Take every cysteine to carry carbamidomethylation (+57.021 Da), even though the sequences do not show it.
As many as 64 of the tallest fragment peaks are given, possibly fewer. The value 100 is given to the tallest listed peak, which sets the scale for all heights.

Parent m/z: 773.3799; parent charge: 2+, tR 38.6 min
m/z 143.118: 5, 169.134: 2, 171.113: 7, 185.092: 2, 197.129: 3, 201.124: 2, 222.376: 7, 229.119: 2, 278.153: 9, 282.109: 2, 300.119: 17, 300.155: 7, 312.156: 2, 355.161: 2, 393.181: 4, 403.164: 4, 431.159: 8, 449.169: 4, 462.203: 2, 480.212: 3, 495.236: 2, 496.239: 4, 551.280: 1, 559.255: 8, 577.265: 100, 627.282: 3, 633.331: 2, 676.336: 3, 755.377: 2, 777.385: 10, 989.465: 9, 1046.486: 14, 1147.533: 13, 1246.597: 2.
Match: AVEVTGPDGSSVQGSR (confidence 0.90)
Mods: none; Chemical formula: C62H104N20O26; Precursor error: +1.4 ppm; Bonds covered: 7 of 15; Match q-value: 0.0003; Source protein: Glycine-rich protein 2b (KK1_021971, A0A151TMT4); Organism: Cajanus cajan
Peaks accounted for:
m/z 633.331: y6+
m/z 777.385: y8+ +GS
m/z 989.465: y10+ +PD
m/z 495.236: y10++
m/z 1046.486: y11+ +G
m/z 1147.533: y12+ +T
m/z 1246.597: y13+ +V
m/z 171.113: b2+ +AV
m/z 300.155: b3+ +E
m/z 143.118: a2+

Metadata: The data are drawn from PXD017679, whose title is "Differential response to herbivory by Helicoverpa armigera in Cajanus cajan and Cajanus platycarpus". Species of origin: Cajanus cajan. The sample: material: leaf. Protease used: trypsin. MS used: Q Exactive HF.